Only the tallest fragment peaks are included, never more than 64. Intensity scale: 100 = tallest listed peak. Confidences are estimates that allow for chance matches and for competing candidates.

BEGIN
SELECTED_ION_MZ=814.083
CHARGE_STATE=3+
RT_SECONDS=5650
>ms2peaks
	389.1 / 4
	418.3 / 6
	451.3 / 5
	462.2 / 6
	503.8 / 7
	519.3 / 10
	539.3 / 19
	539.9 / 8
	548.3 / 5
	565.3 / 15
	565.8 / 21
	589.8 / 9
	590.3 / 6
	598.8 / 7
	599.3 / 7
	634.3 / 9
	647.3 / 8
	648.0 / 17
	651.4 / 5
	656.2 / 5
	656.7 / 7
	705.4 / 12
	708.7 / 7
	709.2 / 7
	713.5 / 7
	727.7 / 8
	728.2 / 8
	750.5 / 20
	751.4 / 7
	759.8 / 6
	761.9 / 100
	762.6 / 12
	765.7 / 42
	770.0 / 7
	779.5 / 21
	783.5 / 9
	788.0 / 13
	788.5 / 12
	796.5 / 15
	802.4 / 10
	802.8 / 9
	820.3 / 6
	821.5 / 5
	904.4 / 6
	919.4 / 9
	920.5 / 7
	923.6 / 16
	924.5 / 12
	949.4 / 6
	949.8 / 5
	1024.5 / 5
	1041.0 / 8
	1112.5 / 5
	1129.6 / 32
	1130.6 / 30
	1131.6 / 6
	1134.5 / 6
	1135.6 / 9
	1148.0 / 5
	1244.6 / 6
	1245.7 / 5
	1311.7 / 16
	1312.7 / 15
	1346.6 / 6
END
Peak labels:
| m/z | ion |
|---|---|
| 462.2 | y3 |
| 519.3 | y4 |
| 634.3 | y5 |
| 705.4 | y6 |
| 820.3 | y7 |
| 919.4 | y8 |
| 1129.6 | y10 |
| 565.8 | y10 2+ |
| 1244.6 | y11 |
| 418.3 | b1 |
| 923.6 | b5 |
| 1024.5 | b6 |
| 1311.7 | b9 |
| 761.9 | b11 2+ |
| 802.4 | y7-H2O |
| 1112.5 | y10-NH3 |
| 750.5 | y14-H2O 2+ |
| 647.3 | b9-H2O 2+ |
| 796.5 | a4 |
| 924.5 | b5 isotope |
| 1245.7 | y11 isotope |
| 1312.7 | b9 isotope |
Peptide: [+304.2071]-ITDW[+3.9949]VTATDPIVDADGTWR, 0.85 or none of these, 0.15
Molecular formula: C102[13C]7H167N25[15N]2O36
Calculated mass: 2439.2243 Da
Protein: Outer membrane stress sensor protease DegS (KY5_2774, A0A291Q840)
Organism: Streptomyces formicae
Observed mass: 2439.227 Da
Order not shown by the fragments: T2-V5, A7-T8, P10-I11, T17-R19

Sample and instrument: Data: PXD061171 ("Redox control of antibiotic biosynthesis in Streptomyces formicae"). The origin of the sample is Streptomyces formicae. Conditions of this sample: material: whole-cell biomass; medium: SFM agar; time: 5 days growth. Protein cleavage by trypsin. Instrument: Orbitrap Eclipse; fragmentation: CID. Low-resolution MS/MS; allow 0.5 m/z on fragment masses.